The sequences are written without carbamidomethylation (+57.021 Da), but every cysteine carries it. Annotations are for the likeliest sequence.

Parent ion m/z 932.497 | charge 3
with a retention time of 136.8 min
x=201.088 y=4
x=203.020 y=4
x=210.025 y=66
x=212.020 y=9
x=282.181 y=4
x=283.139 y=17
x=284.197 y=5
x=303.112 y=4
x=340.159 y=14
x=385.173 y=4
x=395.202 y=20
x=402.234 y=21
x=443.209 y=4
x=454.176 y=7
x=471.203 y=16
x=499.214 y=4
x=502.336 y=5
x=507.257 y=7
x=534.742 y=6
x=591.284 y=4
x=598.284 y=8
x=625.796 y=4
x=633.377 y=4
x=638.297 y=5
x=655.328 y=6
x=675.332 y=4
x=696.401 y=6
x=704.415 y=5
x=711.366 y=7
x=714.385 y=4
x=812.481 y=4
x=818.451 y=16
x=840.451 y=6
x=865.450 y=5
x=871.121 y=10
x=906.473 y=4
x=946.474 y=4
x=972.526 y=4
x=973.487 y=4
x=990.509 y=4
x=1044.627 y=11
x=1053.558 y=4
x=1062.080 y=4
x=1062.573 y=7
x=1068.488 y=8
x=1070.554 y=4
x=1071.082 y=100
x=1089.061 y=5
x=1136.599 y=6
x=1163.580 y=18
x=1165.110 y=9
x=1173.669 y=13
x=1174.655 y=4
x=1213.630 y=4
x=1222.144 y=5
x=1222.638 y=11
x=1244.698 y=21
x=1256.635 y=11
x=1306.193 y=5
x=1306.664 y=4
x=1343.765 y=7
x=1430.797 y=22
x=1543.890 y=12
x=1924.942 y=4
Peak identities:
m/z 502.34: y(4)
m/z 633.38: y(5) +M
m/z 704.42: y(6) +A
m/z 818.45: y(7) +N
m/z 1044.63: y(9) +LI
m/z 1173.67: y(10) +E
m/z 1244.70: y(11) +A
m/z 1343.77: y(12) +V
m/z 1430.80: y(13) +S
m/z 1543.89: y(14) +I
m/z 1071.08: y(20)^2
m/z 1136.60: y(21)^2 +M
m/z 1165.11: y(22)^2 +G
m/z 1222.14: y(23)^2 +N
m/z 1306.19: y(25)^2 +PA
m/z 871.12: y(25)^3
m/z 282.18: b(3) +LAP
m/z 655.33: b(7)
m/z 1062.08: y(20)-H2O^2
m/z 1062.57: y(20)-NH3^2
m/z 1213.63: y(23)-NH3^2
m/z 507.26: b(6)-NH3
m/z 638.30: b(7)-NH3
m/z 201.09: internal-AE
m/z 283.14: internal-PAN
m/z 303.11: internal-NGM
m/z 340.16: internal-PANG
m/z 385.17: internal-PTGE
m/z 471.20: internal-PANGM
m/z 499.21: internal-PTGEN
m/z 598.28: internal-PTGENV
m/z 1222.64: y(23)^2 isotope
Hits:
1) LAPANGMPTGENVISVAELINAMKQVK	99%
Modifications: none; Molecular formula: C121H207N33O38S2; Intensity explained: 58%; Bonds covered: 16 of 26; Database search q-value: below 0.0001; Taxon: Homo sapiens; Order not shown by the fragments: L1-A2, P8-V13, K24-K27

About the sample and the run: Organisms in this study: Homo sapiens and Mus musculus. The peptides result from digestion with trypsin. The instrument used was Q Exactive.